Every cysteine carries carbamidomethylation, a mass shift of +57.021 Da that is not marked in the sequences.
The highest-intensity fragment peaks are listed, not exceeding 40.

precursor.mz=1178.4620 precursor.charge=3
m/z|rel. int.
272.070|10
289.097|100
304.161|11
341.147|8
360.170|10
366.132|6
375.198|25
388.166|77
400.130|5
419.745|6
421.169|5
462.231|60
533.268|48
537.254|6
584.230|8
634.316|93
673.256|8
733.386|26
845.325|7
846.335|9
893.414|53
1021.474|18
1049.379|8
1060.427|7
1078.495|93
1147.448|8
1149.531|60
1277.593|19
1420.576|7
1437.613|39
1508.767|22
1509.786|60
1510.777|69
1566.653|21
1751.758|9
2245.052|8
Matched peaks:
- 272.07: b2-NH3
- 289.10: b2
- 304.16: y2
- 341.15: internal-PEN
- 360.17: a3
- 375.20: y3
- 388.17: b3
- 462.23: y4
- 533.27: y5
- 634.32: y6
- 673.26: internal-PENTCA
- 733.39: y7
- 893.41: y8
- 1021.47: y9
- 1060.43: b9
- 1078.50: y10
- 1147.45: b10
- 1149.53: y11
- 1277.59: y12
- 1437.61: y13
- 1566.65: y14
- 1751.76: y16
Likeliest peptide: CQVPENTCASSSDCGEGQECQAGQCVTASAER (almost certain)
Molecular formula: C132H213N45O59S5
Calculated mass: 3532.3654 Da
Precursor error: -0.3 ppm
Protein's organism: Myxococcus xanthus
Neutral mass: 3532.364 Da
Order taken from the database: C1-Q2, P4-A9, S11-E16, G17-Q18, E31-R32

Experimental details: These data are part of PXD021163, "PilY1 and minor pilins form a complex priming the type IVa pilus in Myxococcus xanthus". The sample was sourced from Myxococcus xanthus DK 1622. The sample: strain: DK1622 derivative. Peptides were produced with trypsin as the protease. The spectra were recorded on Q Exactive.